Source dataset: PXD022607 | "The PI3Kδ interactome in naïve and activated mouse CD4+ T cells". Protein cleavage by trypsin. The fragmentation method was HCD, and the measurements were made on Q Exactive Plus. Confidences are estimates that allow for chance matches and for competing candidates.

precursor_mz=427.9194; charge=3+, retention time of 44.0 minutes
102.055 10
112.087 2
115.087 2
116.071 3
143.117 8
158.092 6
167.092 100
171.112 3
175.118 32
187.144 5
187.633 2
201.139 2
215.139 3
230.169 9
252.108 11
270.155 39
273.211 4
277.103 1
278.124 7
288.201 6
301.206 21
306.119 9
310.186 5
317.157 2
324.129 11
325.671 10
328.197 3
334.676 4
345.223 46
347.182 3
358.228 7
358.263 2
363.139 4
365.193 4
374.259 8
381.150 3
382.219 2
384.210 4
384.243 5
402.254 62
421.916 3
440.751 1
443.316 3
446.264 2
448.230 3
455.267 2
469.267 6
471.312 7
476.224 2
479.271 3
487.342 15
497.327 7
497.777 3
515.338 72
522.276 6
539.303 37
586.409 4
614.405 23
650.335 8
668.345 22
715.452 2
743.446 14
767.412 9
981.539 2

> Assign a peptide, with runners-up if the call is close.
1. (tmt)-ATLVEH(cam)GIR (prob. 90%)

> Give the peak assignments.
102.06 = immonium E, 112.09 = immonium R-NH3, 143.12 = int GI-CO, 158.09 = y1-NH3, 171.11 = int GI, 175.12 = y1, 187.14 = int TL-CO, 215.14 = int TL, 230.17 = whole tag, 252.11 = int H(cam)G, 270.16 = y4^2+, 273.21 = a1, 288.20 = y2, 301.21 = b1, 306.12 = int EH(cam)-H2O, 324.13 = int EH(cam), 325.67 = y5-H2O^2+, 328.20 = y3-NH3, 334.68 = y5^2+, 345.22 = y3, 363.14 = int EH(cam)G-H2O, 365.19 = int H(cam)GI, 374.26 = a2, 381.15 = int EH(cam)G, 384.21 = y6^2+, 384.24 = b2-H2O, 402.25 = b2, 421.92 = p-H2O^3+, 440.75 = y7^2+, 469.27 = b6^2+, 487.34 = a3, 497.33 = b3-H2O, 497.78 = b7^2+, 515.34 = b3, 522.28 = y4-NH3, 539.30 = y4, 586.41 = a4, 614.41 = b4, 650.34 = y5-H2O, 668.35 = y5, 715.45 = a5, 743.45 = b5, 767.41 = y6, 981.54 = y8

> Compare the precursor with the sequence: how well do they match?
We calculate m/z 427.9207, so the error is -3.1 ppm.

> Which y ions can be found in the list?
y1, y2, y3, y4, y5, y6, y7 and y8.

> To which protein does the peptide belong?
Acetyl-CoA carboxylase 1 (Acaca, Q5SWU9), residues 1316 to 1324.

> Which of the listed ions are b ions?
b1, b2, b3, b4, b5, b6 and b7.